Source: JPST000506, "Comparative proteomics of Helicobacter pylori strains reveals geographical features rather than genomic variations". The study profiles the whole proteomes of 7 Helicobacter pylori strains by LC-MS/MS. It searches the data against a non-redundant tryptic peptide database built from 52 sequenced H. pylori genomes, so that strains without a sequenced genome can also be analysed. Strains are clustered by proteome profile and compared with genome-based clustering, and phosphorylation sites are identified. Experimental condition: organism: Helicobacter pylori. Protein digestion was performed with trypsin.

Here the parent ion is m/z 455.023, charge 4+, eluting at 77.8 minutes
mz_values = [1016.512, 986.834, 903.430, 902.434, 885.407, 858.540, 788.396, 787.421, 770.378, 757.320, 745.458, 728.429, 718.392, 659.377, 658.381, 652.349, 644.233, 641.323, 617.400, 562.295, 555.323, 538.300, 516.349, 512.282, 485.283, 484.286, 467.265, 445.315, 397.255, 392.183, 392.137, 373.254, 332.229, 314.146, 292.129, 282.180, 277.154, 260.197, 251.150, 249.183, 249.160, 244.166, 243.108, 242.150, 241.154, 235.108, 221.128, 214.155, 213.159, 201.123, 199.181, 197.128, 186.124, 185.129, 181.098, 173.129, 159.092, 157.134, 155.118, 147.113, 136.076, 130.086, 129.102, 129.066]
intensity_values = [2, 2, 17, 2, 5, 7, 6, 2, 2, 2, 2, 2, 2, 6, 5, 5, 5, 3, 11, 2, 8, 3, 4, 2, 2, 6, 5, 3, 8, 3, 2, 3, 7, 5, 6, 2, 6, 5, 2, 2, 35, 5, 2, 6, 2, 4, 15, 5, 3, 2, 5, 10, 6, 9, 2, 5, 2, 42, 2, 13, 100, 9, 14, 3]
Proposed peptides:
- KLNQAYQILQTALK(cam)K | more likely than not
- KINQAYQILQTALK(cam)K | less likely
Neutral mass: 1816.063 Da
Matched peaks under the best match: immonium Y (136.076) | int(AL-CO) (157.134) | y6^3+ (249.160) | y1-H2O (129.102) | y1 (147.113) | y5 (617.400) | y1-NH3 (130.086) | int(AL) (185.129) | b5 (555.323) | y2 (332.229) | y7 (858.540) | int(YQ) (292.129) | int(QI) (242.150) | b4 (484.286) | int(NQA) (314.146) | b4-NH3 (467.265) | int(QI-CO) (214.155) | y11-H2O^2+ (658.381) | y4 (516.349) | int(AY) (235.108) | b5-NH3 (538.300) | y3 (445.315) | y6 (745.458) | int(NQ) (243.108) | y6-NH3 (728.429) | b6 (718.392)